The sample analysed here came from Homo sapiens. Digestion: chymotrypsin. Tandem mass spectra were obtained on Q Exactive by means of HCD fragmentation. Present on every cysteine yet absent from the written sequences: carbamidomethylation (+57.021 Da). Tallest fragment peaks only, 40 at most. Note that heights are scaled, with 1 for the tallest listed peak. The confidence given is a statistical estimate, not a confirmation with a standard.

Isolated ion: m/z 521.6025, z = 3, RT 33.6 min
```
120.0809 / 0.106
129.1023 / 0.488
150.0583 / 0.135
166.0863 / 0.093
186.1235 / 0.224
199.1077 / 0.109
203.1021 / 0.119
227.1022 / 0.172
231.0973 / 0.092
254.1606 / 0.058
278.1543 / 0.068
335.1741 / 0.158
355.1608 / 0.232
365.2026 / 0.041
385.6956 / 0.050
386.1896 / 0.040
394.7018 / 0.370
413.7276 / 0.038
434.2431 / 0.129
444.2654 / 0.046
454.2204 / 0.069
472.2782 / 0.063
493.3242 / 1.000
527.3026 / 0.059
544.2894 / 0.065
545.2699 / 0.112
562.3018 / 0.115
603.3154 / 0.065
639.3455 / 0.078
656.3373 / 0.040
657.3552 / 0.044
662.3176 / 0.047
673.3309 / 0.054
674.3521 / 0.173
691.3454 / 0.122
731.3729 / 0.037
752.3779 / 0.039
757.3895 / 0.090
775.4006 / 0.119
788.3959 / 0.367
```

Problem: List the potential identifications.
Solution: TEKIMATPEQVGKM
Estimated confidence: confident

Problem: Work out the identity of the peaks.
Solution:
m/z 150.0583: y1+
m/z 278.1543: y2+
m/z 335.1741: y3+
m/z 434.2431: y4+
m/z 562.3018: y5+
m/z 691.3454: y6+
m/z 788.3959: y7+
m/z 394.7018: y7++
m/z 731.3729: y13++
m/z 231.0973: b2+
m/z 472.2782: b4+
m/z 603.3154: b5+
m/z 674.3521: b6+
m/z 775.4006: b7+
m/z 545.2699: y5-NH3+
m/z 673.3309: y6-H2O+
m/z 385.6956: y7-H2O++
m/z 386.1896: y7-NH3++
m/z 656.3373: b6-H2O+
m/z 757.3895: b7-H2O+
m/z 203.1021: a2+
m/z 186.1235: internal GK
m/z 199.1077: internal TP
m/z 227.1022: internal PE
m/z 355.1608: internal PEQ
m/z 444.2654: internal KIMA
m/z 639.3455: internal PEQVGK

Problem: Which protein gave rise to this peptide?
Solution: X-ray repair cross-complementing protein 6 (XRCC6, P12956), residues 449 to 462.